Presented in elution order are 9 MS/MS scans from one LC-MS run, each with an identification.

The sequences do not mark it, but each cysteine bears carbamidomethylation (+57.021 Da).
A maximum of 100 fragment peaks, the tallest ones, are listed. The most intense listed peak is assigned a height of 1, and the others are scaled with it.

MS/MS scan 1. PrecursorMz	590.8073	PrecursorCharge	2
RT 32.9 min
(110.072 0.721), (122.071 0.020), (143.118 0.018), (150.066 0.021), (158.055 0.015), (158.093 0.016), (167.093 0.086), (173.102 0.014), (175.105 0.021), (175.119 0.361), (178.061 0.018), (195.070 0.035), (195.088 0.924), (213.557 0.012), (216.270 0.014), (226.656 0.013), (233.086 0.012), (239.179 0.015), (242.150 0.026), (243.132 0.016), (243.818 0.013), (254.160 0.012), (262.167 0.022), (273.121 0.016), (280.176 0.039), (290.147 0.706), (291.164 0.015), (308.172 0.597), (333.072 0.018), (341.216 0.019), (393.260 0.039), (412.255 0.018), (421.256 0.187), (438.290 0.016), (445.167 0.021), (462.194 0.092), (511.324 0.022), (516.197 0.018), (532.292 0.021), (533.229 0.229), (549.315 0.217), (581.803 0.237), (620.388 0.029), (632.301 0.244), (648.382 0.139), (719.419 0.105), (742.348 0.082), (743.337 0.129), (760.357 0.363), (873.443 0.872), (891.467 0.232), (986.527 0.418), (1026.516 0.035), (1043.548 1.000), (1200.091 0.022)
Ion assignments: {"110.072": "immonium H", "158.093": "y1-NH3", "167.093": "a2", "175.119": "y1", "195.088": "b2", "242.150": "int. LQ", "273.121": "y2-NH3", "280.176": "a3", "290.147": "y2", "308.172": "b3", "341.216": "int. LQV", "393.260": "a4", "412.255": "int. GILQ", "421.256": "b4", "445.167": "y4-NH3", "462.194": "y4", "532.292": "b5-NH3", "533.229": "y5", "549.315": "b5", "581.803": "prec-H2O^2+", "620.388": "a6", "632.301": "y6", "648.382": "b6", "719.419": "b7", "742.348": "y7-H2O", "743.337": "y7-NH3", "760.357": "y7", "873.443": "y8", "891.467": "b9", "986.527": "y9", "1026.516": "y10-NH3", "1043.548": "y10"}
Putative IDs: {"HGILQVAGDDR": "secure, 99%"}

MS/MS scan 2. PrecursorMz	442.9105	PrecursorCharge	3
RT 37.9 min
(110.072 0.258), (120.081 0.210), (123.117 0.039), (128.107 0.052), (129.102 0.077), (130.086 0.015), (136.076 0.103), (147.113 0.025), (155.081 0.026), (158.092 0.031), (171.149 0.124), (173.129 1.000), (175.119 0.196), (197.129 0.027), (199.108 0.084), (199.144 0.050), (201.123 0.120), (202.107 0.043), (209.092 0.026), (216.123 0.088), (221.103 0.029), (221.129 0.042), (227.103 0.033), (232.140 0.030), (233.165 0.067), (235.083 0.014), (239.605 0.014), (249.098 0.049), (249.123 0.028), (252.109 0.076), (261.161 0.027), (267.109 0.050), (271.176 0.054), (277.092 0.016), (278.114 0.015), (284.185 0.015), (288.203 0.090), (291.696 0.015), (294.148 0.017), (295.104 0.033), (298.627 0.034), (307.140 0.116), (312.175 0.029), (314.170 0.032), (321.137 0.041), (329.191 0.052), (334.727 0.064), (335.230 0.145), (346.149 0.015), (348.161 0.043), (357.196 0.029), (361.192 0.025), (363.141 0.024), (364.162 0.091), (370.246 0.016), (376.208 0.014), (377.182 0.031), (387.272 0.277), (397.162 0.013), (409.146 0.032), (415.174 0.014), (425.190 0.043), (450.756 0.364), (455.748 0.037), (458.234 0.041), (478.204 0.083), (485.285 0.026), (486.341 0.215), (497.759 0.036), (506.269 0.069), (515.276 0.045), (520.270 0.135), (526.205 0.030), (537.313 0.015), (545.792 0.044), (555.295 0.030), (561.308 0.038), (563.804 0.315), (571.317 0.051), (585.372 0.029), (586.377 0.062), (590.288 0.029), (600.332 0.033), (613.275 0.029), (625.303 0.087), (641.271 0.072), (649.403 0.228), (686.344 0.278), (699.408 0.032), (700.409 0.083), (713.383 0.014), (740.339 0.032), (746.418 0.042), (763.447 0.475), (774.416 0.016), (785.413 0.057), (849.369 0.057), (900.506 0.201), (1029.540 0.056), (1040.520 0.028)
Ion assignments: {"110.072": "immonium H", "136.076": "immonium Y", "158.092": "y1-NH3", "171.149": "int. VV-CO", "173.129": "a2", "175.119": "y1", "199.108": "int. PE-CO", "199.144": "int. VV", "201.123": "b2", "209.092": "int. PE-H2O", "227.103": "int. PE", "249.098": "int. EH-H2O", "252.109": "int. HN", "267.109": "int. EH", "271.176": "y2-NH3", "278.114": "int. NY", "288.203": "y2", "346.149": "int. PEH-H2O", "364.162": "int. PEH", "370.246": "y3-NH3", "376.208": "y9^3+", "377.182": "int. NYV", "387.272": "y3", "415.174": "int. HNY", "450.756": "y7^2+", "478.204": "int. PEHN", "486.341": "y4", "506.269": "y8-H2O^2+", "515.276": "y8^2+", "555.295": "y9-NH3^2+", "563.804": "y9^2+", "641.271": "int. PEHNY", "649.403": "y5", "740.339": "int. PEHNYV", "746.418": "y6-NH3", "763.447": "y6", "900.506": "y7", "1029.540": "y8"}
Putative IDs: {"SLPEHNYVVLR": "secure, 99%"}

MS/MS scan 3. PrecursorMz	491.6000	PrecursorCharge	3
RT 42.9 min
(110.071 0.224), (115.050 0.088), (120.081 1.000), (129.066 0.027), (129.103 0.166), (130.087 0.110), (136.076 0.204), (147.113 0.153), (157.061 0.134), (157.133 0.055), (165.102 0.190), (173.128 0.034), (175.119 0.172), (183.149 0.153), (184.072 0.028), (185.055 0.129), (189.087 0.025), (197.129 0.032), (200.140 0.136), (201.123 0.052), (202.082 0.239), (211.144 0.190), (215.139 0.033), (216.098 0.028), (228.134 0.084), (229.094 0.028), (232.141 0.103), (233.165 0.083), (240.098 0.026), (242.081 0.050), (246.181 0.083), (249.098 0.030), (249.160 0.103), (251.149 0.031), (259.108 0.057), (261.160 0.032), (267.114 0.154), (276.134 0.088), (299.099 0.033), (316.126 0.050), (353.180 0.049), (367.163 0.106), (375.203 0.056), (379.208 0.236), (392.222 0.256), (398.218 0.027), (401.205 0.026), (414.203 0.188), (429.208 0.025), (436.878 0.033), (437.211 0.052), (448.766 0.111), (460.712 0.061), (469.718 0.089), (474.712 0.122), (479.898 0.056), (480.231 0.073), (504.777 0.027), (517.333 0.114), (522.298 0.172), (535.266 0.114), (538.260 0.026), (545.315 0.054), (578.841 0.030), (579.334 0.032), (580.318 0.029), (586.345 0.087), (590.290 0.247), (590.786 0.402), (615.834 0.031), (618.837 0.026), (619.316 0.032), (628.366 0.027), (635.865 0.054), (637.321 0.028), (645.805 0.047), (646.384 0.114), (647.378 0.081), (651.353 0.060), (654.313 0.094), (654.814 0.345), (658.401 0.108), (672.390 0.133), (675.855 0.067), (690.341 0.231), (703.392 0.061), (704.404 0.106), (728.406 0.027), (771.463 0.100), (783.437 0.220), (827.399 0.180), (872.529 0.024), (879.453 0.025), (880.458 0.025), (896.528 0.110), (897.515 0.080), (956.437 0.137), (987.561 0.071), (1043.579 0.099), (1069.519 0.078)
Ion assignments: {"110.071": "immonium H", "120.081": "immonium F", "129.103": "y1-H2O", "130.087": "y1-NH3", "147.113": "y1", "184.072": "b2-H2O", "185.055": "b2-NH3", "202.082": "b2", "246.181": "y2", "299.099": "b3-NH3", "316.126": "b3", "375.203": "int. NIF", "392.222": "y7^2+", "398.218": "int. FLH", "401.205": "int. EGLT", "429.208": "b4", "437.211": "int. LHEG", "448.766": "y8^2+", "469.718": "b8-NH3^2+", "517.333": "y5", "522.298": "y9^2+", "578.841": "y10^2+", "628.366": "y6-H2O", "635.865": "y11^2+", "646.384": "y6", "783.437": "y7", "896.528": "y8", "1043.579": "y9"}
Putative IDs: {"SNNIFLHEGLTVK via the M+1 peak": "probable, 90%"}

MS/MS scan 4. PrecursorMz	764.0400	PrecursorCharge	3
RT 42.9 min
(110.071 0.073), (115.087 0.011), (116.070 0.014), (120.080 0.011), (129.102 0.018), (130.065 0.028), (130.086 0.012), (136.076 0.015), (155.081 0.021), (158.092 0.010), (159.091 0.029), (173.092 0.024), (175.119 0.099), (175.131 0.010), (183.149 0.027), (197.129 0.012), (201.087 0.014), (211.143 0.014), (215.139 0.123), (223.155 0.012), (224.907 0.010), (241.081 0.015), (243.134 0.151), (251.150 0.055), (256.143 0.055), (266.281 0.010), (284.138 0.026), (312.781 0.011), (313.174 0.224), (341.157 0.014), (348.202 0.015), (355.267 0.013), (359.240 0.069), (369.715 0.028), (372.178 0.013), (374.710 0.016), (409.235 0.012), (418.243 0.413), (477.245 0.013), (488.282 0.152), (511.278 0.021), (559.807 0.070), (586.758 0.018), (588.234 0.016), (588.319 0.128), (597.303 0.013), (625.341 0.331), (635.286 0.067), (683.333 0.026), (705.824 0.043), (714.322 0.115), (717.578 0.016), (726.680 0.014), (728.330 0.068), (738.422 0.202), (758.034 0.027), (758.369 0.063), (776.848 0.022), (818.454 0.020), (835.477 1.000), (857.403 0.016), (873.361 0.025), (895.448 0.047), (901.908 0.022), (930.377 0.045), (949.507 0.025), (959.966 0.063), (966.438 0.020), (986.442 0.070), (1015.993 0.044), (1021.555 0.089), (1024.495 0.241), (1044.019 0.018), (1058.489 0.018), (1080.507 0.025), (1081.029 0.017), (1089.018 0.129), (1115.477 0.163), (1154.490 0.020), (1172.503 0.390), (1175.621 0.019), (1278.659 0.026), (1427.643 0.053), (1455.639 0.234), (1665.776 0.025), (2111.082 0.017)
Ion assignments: {"110.071": "immonium H", "155.081": "int. GP", "158.092": "y1-NH3", "159.091": "immonium W", "173.092": "int. EA-CO", "175.119": "y1", "183.149": "int. PL-CO", "201.087": "int. EA", "211.143": "int. PL", "215.139": "a2", "223.155": "int. LH-CO", "243.134": "b2", "251.150": "int. LH", "256.143": "int. PW-CO", "284.138": "int. PW", "313.174": "y5^2+", "348.202": "int. PLH", "359.240": "y3", "369.715": "y6^2+", "372.178": "b3", "409.235": "y7-H2O^2+", "418.243": "y7^2+", "477.245": "int. PLHE", "488.282": "y4", "511.278": "y8^2+", "559.807": "y9^2+", "586.758": "b10^2+", "588.319": "y10^2+", "625.341": "y5", "635.286": "b11^2+", "683.333": "y17^3+", "728.330": "b12^2+", "738.422": "y6", "758.034": "prec-H2O^3+", "758.369": "prec-NH3^3+", "776.848": "b13^2+", "818.454": "y7-NH3", "835.477": "y7", "857.403": "b7", "895.448": "y15^2+", "901.908": "b15^2+", "959.966": "y16^2+", "966.438": "b16^2+", "986.442": "b8", "1015.993": "y17-NH3^2+", "1021.555": "y8", "1024.495": "y17^2+", "1058.489": "b18^2+", "1080.507": "y18-NH3^2+", "1089.018": "y18^2+", "1115.477": "b9", "1154.490": "b10-H2O", "1172.503": "b10", "1175.621": "y10", "1427.643": "a12", "1455.639": "b12", "1665.776": "b14"}
Putative IDs: {"LEEEAREEEGPWPLHEALR": "secure, 99%"}

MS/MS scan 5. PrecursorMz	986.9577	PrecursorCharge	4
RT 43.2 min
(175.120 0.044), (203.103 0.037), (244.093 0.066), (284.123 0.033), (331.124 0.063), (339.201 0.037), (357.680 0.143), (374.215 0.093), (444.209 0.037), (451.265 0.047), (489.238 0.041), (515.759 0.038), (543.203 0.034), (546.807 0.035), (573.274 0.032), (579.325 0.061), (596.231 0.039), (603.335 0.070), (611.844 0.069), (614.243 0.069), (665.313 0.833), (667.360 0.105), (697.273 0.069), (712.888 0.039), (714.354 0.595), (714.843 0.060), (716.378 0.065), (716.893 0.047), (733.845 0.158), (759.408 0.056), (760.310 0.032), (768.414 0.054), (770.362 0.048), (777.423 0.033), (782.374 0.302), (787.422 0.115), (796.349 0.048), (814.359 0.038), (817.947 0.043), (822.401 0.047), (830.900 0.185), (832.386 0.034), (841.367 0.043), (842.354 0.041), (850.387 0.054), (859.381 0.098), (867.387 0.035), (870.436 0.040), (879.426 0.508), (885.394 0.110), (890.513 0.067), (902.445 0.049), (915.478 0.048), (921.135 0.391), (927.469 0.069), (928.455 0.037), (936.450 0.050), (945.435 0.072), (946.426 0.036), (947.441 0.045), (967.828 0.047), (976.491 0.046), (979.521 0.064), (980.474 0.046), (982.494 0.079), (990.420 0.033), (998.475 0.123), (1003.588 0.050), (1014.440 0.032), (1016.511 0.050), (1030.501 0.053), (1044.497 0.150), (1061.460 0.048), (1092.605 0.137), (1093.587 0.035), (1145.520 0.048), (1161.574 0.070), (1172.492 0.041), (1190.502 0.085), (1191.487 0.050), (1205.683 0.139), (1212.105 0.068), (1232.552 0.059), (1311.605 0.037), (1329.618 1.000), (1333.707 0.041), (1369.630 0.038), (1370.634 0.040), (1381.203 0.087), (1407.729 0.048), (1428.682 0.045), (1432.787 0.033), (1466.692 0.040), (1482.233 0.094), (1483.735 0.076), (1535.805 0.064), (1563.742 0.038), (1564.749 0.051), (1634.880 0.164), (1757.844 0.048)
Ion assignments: {"175.120": "y1", "244.093": "b2", "284.123": "int. EPG", "331.124": "b3", "357.680": "y7^2+", "374.215": "y4", "489.238": "y5", "614.243": "b6-H2O", "714.354": "y7", "733.845": "y15^2+", "760.310": "b7", "782.374": "y16^2+", "830.900": "y17^2+", "841.367": "b8-H2O", "842.354": "b8-NH3", "859.381": "b8", "870.436": "y9", "879.426": "y18^2+", "927.469": "y10", "990.420": "b9", "1061.460": "b10", "1172.492": "b11-H2O", "1190.502": "b11", "1369.630": "y14", "1370.634": "y14 isotope", "1466.692": "y15", "1563.742": "y16", "1564.749": "y16 isotope", "1757.844": "y18"}
Putative IDs: {"DQSEATQVMAEPGEGGSETVALPPPPPSEEGGVPQDAAGR": "probable, 90%"}

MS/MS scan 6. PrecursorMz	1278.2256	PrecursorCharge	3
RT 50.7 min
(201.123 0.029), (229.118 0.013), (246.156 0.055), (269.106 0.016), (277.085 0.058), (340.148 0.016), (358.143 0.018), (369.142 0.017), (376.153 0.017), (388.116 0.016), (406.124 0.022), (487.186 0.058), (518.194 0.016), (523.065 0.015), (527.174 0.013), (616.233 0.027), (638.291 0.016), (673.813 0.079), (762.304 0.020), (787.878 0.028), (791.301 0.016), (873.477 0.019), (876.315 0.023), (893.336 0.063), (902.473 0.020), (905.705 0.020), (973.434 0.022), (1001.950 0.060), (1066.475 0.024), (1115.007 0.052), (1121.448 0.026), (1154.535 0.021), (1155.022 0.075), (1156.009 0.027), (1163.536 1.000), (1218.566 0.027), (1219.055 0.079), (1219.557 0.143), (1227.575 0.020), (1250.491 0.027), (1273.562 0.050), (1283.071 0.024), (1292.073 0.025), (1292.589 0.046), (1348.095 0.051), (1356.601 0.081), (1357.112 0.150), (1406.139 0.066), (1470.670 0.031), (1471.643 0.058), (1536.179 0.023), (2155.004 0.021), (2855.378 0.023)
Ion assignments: {"201.123": "a2", "229.118": "b2", "246.156": "y2", "277.085": "int. M(ox)E", "358.143": "b3-H2O", "376.153": "b3", "388.116": "int. M(ox)EE-H2O", "406.124": "int. M(ox)EE", "487.186": "b4-H2O", "616.233": "b5-H2O", "638.291": "y10^2+", "673.813": "y11^2+", "762.304": "b6", "787.878": "y13^2+", "876.315": "b7-NH3", "893.336": "b7", "902.473": "y7", "973.434": "y16^2+", "1001.950": "y17^2+", "1066.475": "y18^2+", "1115.007": "y19^2+", "1121.448": "b9", "1154.535": "y20-H2O^2+", "1155.022": "y20-NH3^2+", "1163.536": "y20^2+", "1218.566": "y21-H2O^2+", "1219.055": "y21-NH3^2+", "1219.557": "y21-NH3^2+ isotope", "1227.575": "y21^2+", "1250.491": "b10", "1283.071": "y22-H2O^2+", "1292.073": "y22^2+", "1348.095": "y23-NH3^2+", "1356.601": "y23^2+", "1357.112": "y23^2+ isotope", "1406.139": "y24^2+", "1470.670": "y25^2+", "1536.179": "y26^2+"}
Putative IDs: {"EVM(ox)EEQMEVEEQPPEGEEIEVAEEDRLEEEAR": "secure, 99%"}

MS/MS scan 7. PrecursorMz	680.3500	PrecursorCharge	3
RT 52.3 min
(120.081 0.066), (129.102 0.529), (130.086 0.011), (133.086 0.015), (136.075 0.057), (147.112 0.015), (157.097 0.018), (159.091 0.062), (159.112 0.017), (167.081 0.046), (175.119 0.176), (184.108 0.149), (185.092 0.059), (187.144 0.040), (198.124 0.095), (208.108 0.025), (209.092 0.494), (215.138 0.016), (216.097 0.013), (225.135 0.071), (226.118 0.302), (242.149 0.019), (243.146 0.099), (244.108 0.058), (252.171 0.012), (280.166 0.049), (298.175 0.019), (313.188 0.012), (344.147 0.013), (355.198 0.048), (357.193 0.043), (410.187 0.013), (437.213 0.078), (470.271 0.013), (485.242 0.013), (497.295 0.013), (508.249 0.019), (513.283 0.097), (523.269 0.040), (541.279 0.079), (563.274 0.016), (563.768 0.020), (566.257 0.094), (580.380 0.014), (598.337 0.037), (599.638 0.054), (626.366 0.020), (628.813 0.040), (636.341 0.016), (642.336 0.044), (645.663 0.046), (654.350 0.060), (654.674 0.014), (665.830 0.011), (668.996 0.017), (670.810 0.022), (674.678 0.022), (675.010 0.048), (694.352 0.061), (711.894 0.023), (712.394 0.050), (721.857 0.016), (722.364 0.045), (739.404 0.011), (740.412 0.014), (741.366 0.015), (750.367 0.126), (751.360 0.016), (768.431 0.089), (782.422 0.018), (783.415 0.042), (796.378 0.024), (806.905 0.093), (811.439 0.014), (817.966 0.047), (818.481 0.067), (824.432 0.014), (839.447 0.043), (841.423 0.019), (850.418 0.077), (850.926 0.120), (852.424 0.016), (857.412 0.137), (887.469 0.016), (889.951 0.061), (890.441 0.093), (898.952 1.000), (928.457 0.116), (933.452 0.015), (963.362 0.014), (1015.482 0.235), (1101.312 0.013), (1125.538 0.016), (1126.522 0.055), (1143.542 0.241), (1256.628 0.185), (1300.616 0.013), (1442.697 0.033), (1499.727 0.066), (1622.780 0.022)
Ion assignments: {"120.081": "immonium F", "136.075": "immonium Y", "157.097": "int. PS-CO", "159.091": "immonium W", "167.081": "int. PS-H2O", "175.119": "y1", "185.092": "int. PS", "216.097": "int. QS", "225.135": "b2-H2O", "226.118": "b2-NH3", "242.149": "int. LQ", "243.146": "b2", "244.108": "int. GW", "280.166": "int. PSL-H2O", "298.175": "int. PSL", "313.188": "int. KPS", "355.198": "int. PSLG", "357.193": "int. LGW", "437.213": "y3", "508.249": "y8^2+", "541.279": "int. PSLGW", "563.274": "y9-H2O^2+", "563.768": "y9-NH3^2+", "566.257": "y4", "599.638": "y15^3+", "628.813": "y10^2+", "642.336": "y16^3+", "674.678": "prec-NH3^3+", "675.010": "prec-NH3^3+ isotope", "694.352": "y5", "721.857": "y11^2+", "741.366": "y12-H2O^2+", "750.367": "y12^2+", "783.415": "b7", "806.905": "y13^2+", "841.423": "y14-H2O^2+", "850.418": "y14^2+", "850.926": "y14^2+ isotope", "857.412": "y6", "889.951": "y15-H2O^2+", "890.441": "y15-NH3^2+", "898.952": "y15^2+", "928.457": "y7", "1015.482": "y8", "1125.538": "y9-H2O", "1126.522": "y9-NH3", "1143.542": "y9", "1256.628": "y10", "1442.697": "y11", "1499.727": "y12"}
Putative IDs: {"NKPSLGWLQSAYKEFDR": "secure, 99%"}

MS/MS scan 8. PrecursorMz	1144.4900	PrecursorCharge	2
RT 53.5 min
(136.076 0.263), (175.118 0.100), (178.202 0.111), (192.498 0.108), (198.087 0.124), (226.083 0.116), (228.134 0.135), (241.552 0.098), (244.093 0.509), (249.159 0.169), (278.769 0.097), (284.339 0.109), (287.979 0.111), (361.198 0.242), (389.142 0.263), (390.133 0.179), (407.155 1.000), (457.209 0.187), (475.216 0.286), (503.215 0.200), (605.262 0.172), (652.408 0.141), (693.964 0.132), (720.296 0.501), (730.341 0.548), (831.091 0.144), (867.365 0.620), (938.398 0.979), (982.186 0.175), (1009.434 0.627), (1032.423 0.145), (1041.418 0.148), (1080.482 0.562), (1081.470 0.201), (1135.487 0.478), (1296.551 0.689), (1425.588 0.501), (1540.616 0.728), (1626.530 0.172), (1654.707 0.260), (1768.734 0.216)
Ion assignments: {"136.076": "immonium Y", "175.118": "y1", "226.083": "b2-H2O", "244.093": "b2", "361.198": "y2", "389.142": "b3-H2O", "390.133": "b3-NH3", "407.155": "b3", "503.215": "b4-NH3", "605.262": "y4", "720.296": "y5", "730.341": "b6-H2O", "867.365": "y6", "938.398": "y7", "1009.434": "y8", "1080.482": "y9", "1135.487": "prec-H2O^2+", "1296.551": "y11", "1425.588": "y12", "1540.616": "y13", "1768.734": "y15"}
Putative IDs: {"QDYIN(deam)LDESEAAAFDDEWR": "probable, 90%", "QDYINLDESEAAAFDDEWR via the M+1 peak": "outside chance, 10%"}

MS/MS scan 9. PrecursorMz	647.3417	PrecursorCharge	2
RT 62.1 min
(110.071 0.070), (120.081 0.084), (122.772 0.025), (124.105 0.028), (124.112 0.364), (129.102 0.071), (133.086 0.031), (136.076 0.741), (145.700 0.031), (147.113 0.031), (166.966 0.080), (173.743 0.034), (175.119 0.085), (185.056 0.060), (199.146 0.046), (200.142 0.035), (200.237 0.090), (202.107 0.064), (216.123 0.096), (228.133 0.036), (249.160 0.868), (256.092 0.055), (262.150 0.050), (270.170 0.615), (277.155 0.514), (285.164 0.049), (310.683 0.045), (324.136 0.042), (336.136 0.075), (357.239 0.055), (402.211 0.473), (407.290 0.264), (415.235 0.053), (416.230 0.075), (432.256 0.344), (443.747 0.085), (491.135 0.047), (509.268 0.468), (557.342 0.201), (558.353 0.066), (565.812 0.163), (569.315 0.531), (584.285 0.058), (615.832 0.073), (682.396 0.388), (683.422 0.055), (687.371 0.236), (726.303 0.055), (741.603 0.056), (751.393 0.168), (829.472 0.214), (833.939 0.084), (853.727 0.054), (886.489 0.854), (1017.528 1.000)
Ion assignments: {"110.071": "immonium H", "120.081": "immonium F", "136.076": "immonium Y", "175.119": "y1", "249.160": "a2", "262.150": "y2", "277.155": "b2", "285.164": "y5^2+", "336.136": "int. MGF", "415.235": "y7^2+", "432.256": "y4", "443.747": "y8^2+", "509.268": "y9^2+", "565.812": "y10^2+", "569.315": "y5", "682.396": "y6", "829.472": "y7", "886.489": "y8", "1017.528": "y9"}
Putative IDs: {"YLMGFLHAVSR": "secure, 99%"}

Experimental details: Sampled organism(s): Homo sapiens. Proteins were proteolysed with trypsin. Precursor fragmentation: HCD.